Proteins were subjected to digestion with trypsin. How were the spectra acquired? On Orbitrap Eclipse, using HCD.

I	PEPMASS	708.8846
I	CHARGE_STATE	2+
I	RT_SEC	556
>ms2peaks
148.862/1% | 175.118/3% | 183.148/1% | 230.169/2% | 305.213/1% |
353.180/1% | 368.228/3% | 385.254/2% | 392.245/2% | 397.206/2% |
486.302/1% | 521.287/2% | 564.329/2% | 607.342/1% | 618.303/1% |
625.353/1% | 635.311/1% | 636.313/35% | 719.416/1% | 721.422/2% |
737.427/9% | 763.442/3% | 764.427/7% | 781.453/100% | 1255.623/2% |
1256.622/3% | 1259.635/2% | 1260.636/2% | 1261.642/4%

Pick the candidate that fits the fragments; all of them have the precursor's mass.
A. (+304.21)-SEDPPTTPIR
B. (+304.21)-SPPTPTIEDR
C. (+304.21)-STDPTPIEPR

(A)
Compare the matched b and y ions: 7 for A, 2 for B and 2 for C.

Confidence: secure, 99%
Peak identities: 781.453 = y7, 636.313 = b3, 764.427 = y7-NH3, 368.228 = y3-NH3, 763.442 = y7-H2O, 175.118 = y1, 397.206 = internal PPTT, 385.254 = y3, 521.287 = b2, 392.245 = b1, 607.342 = internal PPTTPI, 305.213 = intact tag, 618.303 = b3-H2O, 486.302 = y4